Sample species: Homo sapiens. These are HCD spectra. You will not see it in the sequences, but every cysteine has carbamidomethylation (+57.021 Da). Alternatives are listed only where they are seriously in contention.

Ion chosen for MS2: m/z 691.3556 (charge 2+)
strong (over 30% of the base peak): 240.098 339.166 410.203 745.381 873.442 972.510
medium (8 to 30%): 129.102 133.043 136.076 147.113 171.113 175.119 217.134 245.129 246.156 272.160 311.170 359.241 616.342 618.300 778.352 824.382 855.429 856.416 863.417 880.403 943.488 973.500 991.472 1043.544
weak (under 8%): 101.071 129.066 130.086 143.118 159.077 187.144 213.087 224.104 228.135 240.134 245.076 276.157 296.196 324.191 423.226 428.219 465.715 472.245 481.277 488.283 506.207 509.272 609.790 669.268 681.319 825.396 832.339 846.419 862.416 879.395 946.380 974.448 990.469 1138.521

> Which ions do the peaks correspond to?
m/z 175.12: y1
m/z 246.16: y2
m/z 359.24: y3
m/z 488.28: y4
m/z 616.34: y5
m/z 745.38: y6
m/z 873.44: y7
m/z 972.51: y8
m/z 1043.54: y9
m/z 240.10: b2
m/z 339.17: b3
m/z 410.20: b4
m/z 509.27: b5
m/z 855.43: y7-H2O
m/z 856.42: y7-NH3
m/z 428.22: y7-H2O++
m/z 311.17: a3
m/z 481.28: a5
m/z 143.12: VA-CO internal
m/z 171.11: VA internal
m/z 228.14: QV internal
m/z 101.07: imm Q

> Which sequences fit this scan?
(pyro)-QQVAVQEQEIAR - very strong